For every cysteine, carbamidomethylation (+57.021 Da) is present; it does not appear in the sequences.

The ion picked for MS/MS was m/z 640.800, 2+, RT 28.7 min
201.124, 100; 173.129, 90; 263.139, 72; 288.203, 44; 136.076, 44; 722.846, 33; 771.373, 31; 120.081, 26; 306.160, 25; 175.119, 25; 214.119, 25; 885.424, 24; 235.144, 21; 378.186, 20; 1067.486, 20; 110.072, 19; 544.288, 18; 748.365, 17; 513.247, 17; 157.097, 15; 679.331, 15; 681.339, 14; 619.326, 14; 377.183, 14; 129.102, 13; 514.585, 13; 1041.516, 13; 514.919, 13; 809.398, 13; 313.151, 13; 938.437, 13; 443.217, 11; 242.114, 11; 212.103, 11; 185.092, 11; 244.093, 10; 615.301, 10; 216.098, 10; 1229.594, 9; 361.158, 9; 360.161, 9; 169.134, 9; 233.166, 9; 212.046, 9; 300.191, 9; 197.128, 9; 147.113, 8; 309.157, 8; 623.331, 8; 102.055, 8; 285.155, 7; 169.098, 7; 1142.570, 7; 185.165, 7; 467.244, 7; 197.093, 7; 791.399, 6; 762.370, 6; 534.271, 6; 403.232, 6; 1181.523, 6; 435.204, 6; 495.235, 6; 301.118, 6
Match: VNEEQFMDLR (confident, 99%)
Molecular formula: C54H85N15O19S
Calculated mass: 1279.5867 Da
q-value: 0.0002
Protein match: Ribosomal RNA-processing protein 12 (RRP12, Q12754)
Location: 464-473
Taxon: Saccharomyces cerevisiae
Neutral mass: 1279.585 Da
Annotation:
E immonium 102.055
F immonium 120.081
y1+ 175.119
b2-NH3+ 197.093
b2+ 214.119
y2+ 288.203
y3+ 403.232
y4+ 534.271
y5+ 681.339
y6+ 809.398
y7+ 938.437
y8+ 1067.486
y9+ 1181.523

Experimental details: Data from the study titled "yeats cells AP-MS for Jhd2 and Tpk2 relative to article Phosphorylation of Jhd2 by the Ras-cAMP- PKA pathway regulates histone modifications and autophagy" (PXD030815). Species sampled: Saccharomyces cerevisiae. The sample: material: affinity-purified protein complexes from cell lysate; medium: YPD rich medium; time: grown to OD600 1.0; extract: anti-FLAG or IgG bead affinity purification, on-bead trypsin digest. The digesting enzyme was trypsin. Spectra were recorded on Q Exactive HF using HCD fragmentation.